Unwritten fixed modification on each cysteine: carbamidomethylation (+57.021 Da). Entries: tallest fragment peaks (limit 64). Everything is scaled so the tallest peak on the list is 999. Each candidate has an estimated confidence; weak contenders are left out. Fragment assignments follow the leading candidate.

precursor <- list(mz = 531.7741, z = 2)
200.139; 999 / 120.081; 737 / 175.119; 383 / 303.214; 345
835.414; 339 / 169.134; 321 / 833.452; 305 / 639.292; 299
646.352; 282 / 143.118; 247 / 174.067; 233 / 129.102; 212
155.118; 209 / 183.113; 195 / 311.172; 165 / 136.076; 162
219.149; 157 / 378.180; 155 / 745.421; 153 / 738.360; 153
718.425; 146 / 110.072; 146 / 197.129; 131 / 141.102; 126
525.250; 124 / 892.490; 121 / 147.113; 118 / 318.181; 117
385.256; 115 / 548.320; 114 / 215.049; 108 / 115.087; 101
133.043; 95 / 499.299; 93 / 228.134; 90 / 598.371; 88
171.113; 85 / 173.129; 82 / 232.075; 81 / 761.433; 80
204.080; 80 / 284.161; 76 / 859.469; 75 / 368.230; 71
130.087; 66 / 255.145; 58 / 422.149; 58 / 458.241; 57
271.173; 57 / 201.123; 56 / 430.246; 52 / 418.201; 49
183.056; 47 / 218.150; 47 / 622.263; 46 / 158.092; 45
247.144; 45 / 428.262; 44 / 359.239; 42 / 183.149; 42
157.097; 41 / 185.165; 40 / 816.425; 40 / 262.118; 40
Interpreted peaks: y1 147.113; y2 218.150; y3 378.180; y4 525.250; y5 639.292; y6 738.360; y7 835.414; b2 228.134; y1-H2O 129.102; y1-NH3 130.087; y2-NH3 201.123; y5-NH3 622.263; a2 200.139; internal-PVN 311.172; internal-NFC 422.149; internal-PVNF 458.241; F immonium 120.081; C(cam) immonium 133.043
Interpretation: NIPVNFCAK, confident, 99%
Modifications: only the fixed ones | Elemental formula: C47H75N13O13S | Calculated mass: 1061.5328 Da | Error: +0.8 ppm | Bond coverage: 7 of 8 | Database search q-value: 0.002 | Measured neutral mass: 1061.534 Da | Residues whose order the peaks leave open: N1-I2

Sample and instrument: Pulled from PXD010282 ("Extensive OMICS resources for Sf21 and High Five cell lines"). Species listed for the study: Spodoptera frugiperda and Trichoplusia ni. Experimental condition: strain: Sf21; material: cells; extract: tryptic peptides, high pH reversed-phase prefractionated; method: MaxQuant Andromeda peak list, HCD FTMS. The protein sample was treated with trypsin for digestion. The peak lists were processed by MaxQuant, which moves fragments of known charge to their 1+ m/z.